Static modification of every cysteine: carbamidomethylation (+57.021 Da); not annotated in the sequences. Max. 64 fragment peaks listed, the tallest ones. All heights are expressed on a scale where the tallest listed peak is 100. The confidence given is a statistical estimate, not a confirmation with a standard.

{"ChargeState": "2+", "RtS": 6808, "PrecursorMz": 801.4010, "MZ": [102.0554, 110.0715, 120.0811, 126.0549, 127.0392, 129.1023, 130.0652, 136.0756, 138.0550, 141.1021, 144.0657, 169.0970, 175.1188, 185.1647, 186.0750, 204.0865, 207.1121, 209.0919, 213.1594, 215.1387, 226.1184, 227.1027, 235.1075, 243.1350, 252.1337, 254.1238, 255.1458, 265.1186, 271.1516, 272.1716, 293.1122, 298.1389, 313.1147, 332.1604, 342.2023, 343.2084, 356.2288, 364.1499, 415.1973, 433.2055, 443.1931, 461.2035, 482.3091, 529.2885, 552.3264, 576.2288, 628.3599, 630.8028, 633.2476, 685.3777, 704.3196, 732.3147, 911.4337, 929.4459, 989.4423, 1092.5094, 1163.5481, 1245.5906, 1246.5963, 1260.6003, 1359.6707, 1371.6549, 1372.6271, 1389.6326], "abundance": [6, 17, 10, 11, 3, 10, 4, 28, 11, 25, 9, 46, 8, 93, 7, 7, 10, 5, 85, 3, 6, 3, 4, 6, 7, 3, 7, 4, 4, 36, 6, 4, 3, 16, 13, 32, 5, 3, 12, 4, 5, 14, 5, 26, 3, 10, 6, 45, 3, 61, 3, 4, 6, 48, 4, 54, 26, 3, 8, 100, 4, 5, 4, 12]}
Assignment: VLEPAYEDGVWAPR - 99%
Modified residues: none
Molecular formula: C74H108N18O22
Theoretical neutral mass: 1600.7886 Da
Mass error: -0.7 ppm
Bonds covered: 11 of 13
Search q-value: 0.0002
Labelled peaks:
102.0554	imm E
136.0756	imm Y
141.1021	internal PA-CO
169.0970	internal PA
175.1188	y1
185.1647	a2
207.1121	internal AY-CO
209.0919	internal EP-H2O
213.1594	b2
215.1387	internal LE-CO
227.1027	internal EP
235.1075	internal AY
243.1350	internal LE
255.1458	y2-NH3
265.1186	internal YE-CO
272.1716	y2
293.1122	internal YE
298.1389	internal EPA
332.1604	internal PAY
342.2023	b3
343.2084	y3
364.1499	internal AYE
461.2035	internal EPAY
529.2885	y4
576.2288	internal PAYED
628.3599	y5
630.8028	y11²⁺
633.2476	internal PAYEDG
685.3777	y6
911.4337	y8-H2O
929.4459	y8
1092.5094	y9
1163.5481	y10
1260.6003	y11
1372.6271	y12-NH3
1389.6326	y12

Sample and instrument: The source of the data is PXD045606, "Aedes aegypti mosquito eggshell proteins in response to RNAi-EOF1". Source organism: Aedes aegypti aegypti. Sample conditions: material: eggshell from mature ovarian follicles; extract: 6 M guanidine hydrochloride extraction, gel band; time: 4 days after blood meal. Digested with trypsin. The experiment used Q Exactive Plus as its mass spectrometer.